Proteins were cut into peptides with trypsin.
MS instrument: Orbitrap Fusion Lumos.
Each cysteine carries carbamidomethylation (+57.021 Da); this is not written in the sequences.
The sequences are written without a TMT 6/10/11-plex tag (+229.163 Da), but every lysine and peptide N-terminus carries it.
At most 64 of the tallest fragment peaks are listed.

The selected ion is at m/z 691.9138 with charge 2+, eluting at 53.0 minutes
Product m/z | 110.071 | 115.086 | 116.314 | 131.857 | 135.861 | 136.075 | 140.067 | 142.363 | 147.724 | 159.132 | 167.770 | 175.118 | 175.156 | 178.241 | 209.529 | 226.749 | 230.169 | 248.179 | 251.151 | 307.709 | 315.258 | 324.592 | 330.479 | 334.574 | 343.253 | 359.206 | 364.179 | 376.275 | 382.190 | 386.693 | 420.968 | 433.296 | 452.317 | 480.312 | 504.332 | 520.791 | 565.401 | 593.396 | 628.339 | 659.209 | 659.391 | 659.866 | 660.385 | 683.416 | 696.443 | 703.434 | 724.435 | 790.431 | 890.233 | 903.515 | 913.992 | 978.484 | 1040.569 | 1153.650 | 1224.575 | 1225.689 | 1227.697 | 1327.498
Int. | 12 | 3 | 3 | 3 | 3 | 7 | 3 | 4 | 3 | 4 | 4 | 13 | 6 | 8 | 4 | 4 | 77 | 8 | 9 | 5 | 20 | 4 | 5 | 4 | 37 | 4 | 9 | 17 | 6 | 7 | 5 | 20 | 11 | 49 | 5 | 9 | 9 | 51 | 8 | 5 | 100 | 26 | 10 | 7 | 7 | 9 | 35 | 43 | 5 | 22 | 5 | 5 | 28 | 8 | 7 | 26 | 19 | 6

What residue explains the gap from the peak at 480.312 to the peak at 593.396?
The interval measures 113.084 and matches leucine or isoleucine (L/I), residue mass 113.084.

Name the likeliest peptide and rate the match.
  LHLMPEGK - very high

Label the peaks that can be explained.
{"y4": 659.391, "whole tag": 230.169, "b3": 593.396, "b2": 480.312, "y5": 790.431, "b1": 343.253, "b4": 724.435, "y7": 1040.569, "y6": 903.515, "a1": 315.258, "y2": 433.296, "y1": 376.275, "Imm-H": 110.071, "a2": 452.317, "a3": 565.401, "y7^2": 520.791, "int. HL": 251.151, "a4": 696.443, "int. HLM": 382.190}

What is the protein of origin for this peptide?
AB hydrolase-1 domain-containing protein (BPHL, A0ABI7ZMW6), residues 264 to 271.